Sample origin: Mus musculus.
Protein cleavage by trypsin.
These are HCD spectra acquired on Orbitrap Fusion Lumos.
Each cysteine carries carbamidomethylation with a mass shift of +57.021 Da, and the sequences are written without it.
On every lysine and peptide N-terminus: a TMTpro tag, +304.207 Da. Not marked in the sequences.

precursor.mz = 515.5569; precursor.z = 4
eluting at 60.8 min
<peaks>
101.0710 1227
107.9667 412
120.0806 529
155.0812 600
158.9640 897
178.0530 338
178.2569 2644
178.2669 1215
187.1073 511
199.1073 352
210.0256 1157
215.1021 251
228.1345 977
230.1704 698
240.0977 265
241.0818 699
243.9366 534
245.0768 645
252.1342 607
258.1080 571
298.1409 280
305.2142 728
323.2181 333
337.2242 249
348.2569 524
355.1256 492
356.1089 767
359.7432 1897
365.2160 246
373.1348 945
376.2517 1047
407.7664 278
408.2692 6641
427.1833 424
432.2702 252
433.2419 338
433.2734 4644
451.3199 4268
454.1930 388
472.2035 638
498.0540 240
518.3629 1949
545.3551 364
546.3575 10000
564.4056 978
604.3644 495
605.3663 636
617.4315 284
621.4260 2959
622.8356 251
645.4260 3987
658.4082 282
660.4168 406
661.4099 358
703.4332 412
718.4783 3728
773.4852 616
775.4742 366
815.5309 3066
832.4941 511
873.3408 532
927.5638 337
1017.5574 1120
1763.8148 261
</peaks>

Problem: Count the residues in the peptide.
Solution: 14 residues in total.

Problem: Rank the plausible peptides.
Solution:
* AGIVQEDVQPPGLK (confidence 99%)

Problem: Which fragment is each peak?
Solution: 451.3199 y1, 564.4056 y2, 621.4260 y3, 718.4783 y4, 359.7432 y4(2+), 815.5309 y5, 408.2692 y5(2+), 376.2517 b1, 433.2734 b2, 546.3575 b3, 645.4260 b4, 773.4852 b5, 1017.5574 b7, 348.2569 a1, 518.3629 a3, 617.4315 a4, 155.0812 PG internal, 187.1073 DV-CO internal, 215.1021 DV internal, 228.1345 VQ internal, 240.0977 QE-H2O internal, 245.0768 ED internal, 252.1342 PPG internal, 258.1080 QE internal, 355.1256 QED-H2O internal, 365.2160 PPGL internal, 373.1348 QED internal, 472.2035 VQED internal, 101.0710 imm(Q), 305.2142 cleaved tag

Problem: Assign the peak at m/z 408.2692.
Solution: The peak at m/z 408.2692 is y5(2+): the last 5 residues (PPGLK), charge 2+.

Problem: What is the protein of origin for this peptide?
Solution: Small integral membrane protein 20 (Smim20, D3Z7Q2), residues 47 to 60.

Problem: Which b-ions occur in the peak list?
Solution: b1, b2, b3, b4, b5 and b7.